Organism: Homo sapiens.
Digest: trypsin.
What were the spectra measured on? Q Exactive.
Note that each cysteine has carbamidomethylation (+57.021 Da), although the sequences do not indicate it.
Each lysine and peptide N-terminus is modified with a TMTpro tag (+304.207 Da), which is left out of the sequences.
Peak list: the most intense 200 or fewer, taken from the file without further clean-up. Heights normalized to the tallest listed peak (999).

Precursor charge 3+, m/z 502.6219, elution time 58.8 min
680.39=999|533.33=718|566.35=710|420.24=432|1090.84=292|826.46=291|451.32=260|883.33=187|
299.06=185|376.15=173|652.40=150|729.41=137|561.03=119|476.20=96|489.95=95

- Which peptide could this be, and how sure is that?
  DLFPYDK - 0.99

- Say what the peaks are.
  680.39 b3, 533.33 b2, 566.35 y2, 420.24 b1, 826.46 y4, 451.32 y1, 652.40 a3, 729.41 y3